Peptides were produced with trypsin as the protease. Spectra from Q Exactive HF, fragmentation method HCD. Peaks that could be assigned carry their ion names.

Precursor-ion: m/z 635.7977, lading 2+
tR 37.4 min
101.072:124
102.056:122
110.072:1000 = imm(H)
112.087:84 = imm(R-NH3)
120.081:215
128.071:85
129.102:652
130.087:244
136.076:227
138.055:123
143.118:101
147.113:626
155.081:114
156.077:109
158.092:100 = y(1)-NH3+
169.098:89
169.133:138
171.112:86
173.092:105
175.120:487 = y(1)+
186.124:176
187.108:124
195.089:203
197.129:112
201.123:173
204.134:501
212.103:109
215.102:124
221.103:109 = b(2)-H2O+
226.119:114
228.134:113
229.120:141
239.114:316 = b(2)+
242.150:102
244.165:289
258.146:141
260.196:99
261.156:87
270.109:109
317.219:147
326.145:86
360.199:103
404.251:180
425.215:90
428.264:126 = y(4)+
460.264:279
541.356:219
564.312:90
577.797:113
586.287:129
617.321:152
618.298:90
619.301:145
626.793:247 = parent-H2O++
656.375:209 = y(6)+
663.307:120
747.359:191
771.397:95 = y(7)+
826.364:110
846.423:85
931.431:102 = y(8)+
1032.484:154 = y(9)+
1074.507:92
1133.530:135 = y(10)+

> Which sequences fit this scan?
HTTC(cam)N(deam)DLPVGR (secure, 99%)

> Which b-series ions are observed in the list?
b2.

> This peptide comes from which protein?
Probable peroxiredoxin prdx-3 (prdx-3, Q21824, Caenorhabditis elegans), residues 167 to 177.

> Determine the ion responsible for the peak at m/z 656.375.
The identity of the m/z 656.375 peak is y(6)+: the last 6 residues (DLPVGR), charge 1+.

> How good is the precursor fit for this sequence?
The error is +2.9 ppm, given a calculated m/z of 635.7959.